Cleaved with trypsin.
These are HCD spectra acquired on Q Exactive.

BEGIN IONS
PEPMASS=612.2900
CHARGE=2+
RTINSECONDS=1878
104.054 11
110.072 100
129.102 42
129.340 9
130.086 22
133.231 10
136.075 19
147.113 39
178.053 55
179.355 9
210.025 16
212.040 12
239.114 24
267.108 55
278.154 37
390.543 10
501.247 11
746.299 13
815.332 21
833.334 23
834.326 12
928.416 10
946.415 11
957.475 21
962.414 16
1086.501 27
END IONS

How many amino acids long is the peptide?
A total of 10 residues.

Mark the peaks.
y1 at 147.113 | y2 at 278.154 | y8 at 957.475 | y9 at 1086.501 | b2 at 267.108 | b6 at 746.299 | b7 at 833.334 | b8 at 946.415 | y1-H2O at 129.102 | y1-NH3 at 130.086 | b7-H2O at 815.332 | b8-H2O at 928.416 | a2 at 239.114 | imm M at 104.054 | imm H at 110.072 | imm Y at 136.075

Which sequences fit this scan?
HETTYNSIMK, 99%